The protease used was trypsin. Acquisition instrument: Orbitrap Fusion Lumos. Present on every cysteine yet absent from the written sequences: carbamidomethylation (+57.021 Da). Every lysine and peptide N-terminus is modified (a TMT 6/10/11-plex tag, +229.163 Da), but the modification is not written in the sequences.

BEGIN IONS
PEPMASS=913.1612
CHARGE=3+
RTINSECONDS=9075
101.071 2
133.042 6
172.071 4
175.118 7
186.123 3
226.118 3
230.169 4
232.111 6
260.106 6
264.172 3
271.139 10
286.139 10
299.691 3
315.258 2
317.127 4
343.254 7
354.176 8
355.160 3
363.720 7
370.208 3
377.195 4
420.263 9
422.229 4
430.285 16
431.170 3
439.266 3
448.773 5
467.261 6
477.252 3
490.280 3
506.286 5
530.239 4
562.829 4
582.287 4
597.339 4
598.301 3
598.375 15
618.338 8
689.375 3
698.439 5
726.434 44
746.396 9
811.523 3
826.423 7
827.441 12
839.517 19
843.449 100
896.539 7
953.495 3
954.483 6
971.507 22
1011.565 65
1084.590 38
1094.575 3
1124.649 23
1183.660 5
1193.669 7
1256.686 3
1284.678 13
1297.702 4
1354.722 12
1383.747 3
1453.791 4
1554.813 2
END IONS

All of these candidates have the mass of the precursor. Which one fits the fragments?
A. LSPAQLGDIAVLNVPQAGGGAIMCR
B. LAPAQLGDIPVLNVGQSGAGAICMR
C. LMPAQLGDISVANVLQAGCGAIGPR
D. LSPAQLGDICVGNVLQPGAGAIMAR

D, that is, LSPAQLGDICVGNVLQPGAGAIMAR. b and y ion matches: 10 for A, 3 for B, 2 for C and 25 for D.

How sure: 99%
Peak labels: 175.118 y1, 377.195 y3, 490.280 y4, 618.338 y6, 689.375 y7, 746.396 y8, 843.449 y9, 422.229 y9^2+, 971.507 y10, 1084.590 y11, 1183.660 y12, 1297.702 y13, 1354.722 y14, 1453.791 y15, 343.254 b1, 430.285 b2, 598.375 b4, 726.434 b5, 839.517 b6, 896.539 b7, 1011.565 b8, 1124.649 b9, 1284.678 b10, 1383.747 b11, 1554.813 b13, 826.423 y9-NH3, 954.483 y10-NH3, 315.258 a1, 698.439 a5, 811.523 a6, 1256.686 a10, 172.071 internal GN, 226.118 internal QP, 232.111 internal CV-CO, 260.106 internal CV, 271.139 internal VGN, 286.139 internal LGD, 317.127 internal CVG, 354.176 internal QPGA, 370.208 internal AQLG, 431.170 internal CVGN, 467.261 internal PAQLG, 582.287 internal PAQLGD, 101.071 imm. Q, 133.042 imm. C(cam), 230.169 cleaved tag